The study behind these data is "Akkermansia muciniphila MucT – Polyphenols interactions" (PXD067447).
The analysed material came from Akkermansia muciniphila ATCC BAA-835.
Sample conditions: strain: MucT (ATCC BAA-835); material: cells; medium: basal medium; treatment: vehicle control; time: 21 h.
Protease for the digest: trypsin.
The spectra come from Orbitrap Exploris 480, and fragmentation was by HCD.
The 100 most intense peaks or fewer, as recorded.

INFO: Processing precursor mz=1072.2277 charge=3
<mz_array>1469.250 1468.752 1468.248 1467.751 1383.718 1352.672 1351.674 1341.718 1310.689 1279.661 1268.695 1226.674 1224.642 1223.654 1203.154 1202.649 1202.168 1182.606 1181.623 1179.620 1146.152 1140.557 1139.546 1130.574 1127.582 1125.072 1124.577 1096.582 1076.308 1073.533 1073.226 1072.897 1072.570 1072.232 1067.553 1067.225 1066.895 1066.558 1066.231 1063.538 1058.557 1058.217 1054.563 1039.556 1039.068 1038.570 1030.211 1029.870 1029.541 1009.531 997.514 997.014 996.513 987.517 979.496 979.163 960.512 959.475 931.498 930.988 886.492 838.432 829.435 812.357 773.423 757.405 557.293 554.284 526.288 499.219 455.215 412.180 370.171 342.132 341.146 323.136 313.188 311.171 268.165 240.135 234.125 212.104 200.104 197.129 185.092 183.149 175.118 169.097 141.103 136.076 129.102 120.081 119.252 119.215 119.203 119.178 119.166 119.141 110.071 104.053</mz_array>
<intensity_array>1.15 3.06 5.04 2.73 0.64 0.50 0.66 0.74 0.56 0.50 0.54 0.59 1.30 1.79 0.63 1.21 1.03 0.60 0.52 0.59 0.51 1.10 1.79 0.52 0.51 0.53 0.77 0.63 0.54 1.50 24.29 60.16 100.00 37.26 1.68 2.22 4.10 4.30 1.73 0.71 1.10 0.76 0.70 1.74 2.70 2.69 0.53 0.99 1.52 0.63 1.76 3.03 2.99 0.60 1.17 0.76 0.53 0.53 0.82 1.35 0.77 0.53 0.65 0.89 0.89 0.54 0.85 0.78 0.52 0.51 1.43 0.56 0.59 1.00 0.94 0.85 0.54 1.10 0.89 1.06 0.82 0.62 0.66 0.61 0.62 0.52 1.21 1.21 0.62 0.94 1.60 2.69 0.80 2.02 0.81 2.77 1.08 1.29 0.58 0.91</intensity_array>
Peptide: ETFRYDLVDVVRQALADAAFYQLQQVR
Match confidence: 0.60
Also possible: something unlisted (prob. 0.40)
Precursor neutral mass: 3213.661 Da
Annotated peaks:
120.081 → immonium F
136.076 → immonium Y
175.118 → y1+
313.188 → int(QAL)
812.357 → b6+
838.432 → b14-NH3++
930.988 → y16-NH3++
931.498 → y16-NH3++ M+1
987.517 → b17-H2O++
996.513 → b17++
997.014 → b17++ M+1
997.514 → b17++ M+2
1038.570 → y18++
1039.068 → y18++ M+1
1066.231 → p-H2O+++
1066.558 → p-NH3+++
1066.895 → p-NH3+++ M+1
1067.225 → p-NH3+++ M+2
1067.553 → p-NH3+++ M+3
1072.232 → p+++
1072.570 → p+++ M+1
1072.897 → p+++ M+2
1073.226 → p+++ M+3
1139.546 → b9+
1140.557 → b9+ M+1
1202.168 → y21++
1223.654 → y10+